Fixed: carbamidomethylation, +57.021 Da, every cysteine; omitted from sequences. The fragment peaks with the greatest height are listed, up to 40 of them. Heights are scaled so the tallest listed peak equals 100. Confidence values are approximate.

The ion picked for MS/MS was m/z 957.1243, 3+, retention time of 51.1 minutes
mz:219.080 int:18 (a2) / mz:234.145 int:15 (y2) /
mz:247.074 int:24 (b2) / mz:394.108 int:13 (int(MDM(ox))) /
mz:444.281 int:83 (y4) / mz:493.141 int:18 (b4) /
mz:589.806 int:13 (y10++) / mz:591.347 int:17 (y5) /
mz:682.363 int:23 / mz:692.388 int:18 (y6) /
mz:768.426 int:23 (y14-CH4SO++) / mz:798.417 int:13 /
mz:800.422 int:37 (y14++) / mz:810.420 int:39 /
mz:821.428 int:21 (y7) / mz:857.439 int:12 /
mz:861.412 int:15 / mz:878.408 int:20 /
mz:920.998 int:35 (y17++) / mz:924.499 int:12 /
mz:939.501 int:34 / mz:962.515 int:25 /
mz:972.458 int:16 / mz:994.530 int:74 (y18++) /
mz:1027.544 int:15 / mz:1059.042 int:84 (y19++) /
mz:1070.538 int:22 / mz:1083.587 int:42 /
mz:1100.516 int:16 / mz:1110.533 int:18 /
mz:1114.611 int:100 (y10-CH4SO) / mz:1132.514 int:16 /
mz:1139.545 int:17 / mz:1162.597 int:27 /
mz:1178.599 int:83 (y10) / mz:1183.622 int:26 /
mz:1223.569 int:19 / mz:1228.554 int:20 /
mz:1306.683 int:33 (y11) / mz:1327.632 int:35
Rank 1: DMMDM(ox)LEFAGLHGVKPM(ox)IETFPLSK
ID confidence: 0.60
Also possible: DMM(ox)DMLEFAGLHGVKPM(ox)IETFPLSK (prob. 0.40)
Same sequence; the site is what is uncertain.

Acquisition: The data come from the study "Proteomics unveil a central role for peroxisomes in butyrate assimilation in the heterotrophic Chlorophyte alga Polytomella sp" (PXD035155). The biological material was derived from Polytomella sp. SAG 198.80. The sample: strain: SAG 198.80; material: cells; medium: HAP medium with acetate (1 gC/L); time: exponential growth phase. Proteolytic enzyme: trypsin. MS instrument: Q Exactive HF.